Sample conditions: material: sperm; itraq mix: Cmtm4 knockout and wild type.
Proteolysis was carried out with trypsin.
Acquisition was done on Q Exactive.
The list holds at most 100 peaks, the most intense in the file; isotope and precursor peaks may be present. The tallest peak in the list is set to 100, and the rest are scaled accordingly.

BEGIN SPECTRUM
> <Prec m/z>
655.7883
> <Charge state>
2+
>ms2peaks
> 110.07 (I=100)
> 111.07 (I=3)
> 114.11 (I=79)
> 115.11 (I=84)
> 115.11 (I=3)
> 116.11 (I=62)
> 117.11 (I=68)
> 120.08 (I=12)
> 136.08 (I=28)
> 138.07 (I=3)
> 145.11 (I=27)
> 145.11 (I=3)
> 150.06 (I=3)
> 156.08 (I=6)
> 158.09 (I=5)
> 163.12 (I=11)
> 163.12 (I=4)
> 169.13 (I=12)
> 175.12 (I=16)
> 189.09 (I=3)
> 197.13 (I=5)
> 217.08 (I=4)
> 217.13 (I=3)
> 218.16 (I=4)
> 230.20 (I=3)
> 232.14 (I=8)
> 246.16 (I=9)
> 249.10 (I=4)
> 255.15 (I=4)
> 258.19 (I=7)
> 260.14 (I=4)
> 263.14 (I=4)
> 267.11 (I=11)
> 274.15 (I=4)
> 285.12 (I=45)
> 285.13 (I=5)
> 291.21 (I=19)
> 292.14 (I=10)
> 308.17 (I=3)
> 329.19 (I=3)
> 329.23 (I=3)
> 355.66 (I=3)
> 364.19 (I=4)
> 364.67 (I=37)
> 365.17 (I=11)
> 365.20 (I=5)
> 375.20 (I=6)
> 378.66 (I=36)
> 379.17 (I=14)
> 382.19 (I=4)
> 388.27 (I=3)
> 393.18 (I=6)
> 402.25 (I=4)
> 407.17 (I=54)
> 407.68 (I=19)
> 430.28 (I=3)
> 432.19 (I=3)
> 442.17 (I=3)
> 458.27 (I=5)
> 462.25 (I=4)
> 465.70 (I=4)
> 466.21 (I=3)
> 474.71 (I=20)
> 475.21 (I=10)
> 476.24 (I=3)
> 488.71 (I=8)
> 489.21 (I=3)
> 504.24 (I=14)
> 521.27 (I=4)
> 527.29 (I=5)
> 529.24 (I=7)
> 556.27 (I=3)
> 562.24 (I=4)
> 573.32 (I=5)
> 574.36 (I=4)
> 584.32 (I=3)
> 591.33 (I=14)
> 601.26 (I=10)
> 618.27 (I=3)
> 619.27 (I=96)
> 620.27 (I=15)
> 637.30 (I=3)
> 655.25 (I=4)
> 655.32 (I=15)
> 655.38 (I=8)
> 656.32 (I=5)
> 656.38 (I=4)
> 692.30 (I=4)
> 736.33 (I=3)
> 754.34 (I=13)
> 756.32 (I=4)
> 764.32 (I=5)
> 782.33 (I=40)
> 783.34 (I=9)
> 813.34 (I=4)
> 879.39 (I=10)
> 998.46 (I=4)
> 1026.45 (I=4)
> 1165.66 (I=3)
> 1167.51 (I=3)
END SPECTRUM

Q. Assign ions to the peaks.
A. 285.12 [y2], 432.19 [y3], 529.24 [y4], 692.30 [y5], 246.16 [b1], 375.20 [b2], 504.24 [b3], 619.27 [b4], 782.33 [b5], 879.39 [b6], 1026.45 [b7], 267.11 [y2-18], 601.26 [b4-18], 764.32 [b5-18], 218.16 [a1], 476.24 [a3], 754.34 [a5], 998.46 [a7], 285.13 [internal-FH], 382.19 [internal-PFH], 110.07 [imm. H], 120.08 [imm. F], 136.08 [imm. Y], 145.11 [cleaved tag], 114.11 [reporter ion], 115.11 [reporter ion], 115.11 [reporter ion], 116.11 [reporter ion], 117.11 [reporter ion], 111.07 [imm. H+i], 620.27 [b4+i], 783.34 [b5+i]

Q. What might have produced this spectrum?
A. (itraq4)-TEEDYPFHE
Estimated confidence: secure

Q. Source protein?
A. Aldo-keto reductase family 1 member B7 (Akr1b7, P21300), residues 306 to 314.

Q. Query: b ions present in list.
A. b1, b2, b3, b4, b5, b6 and b7.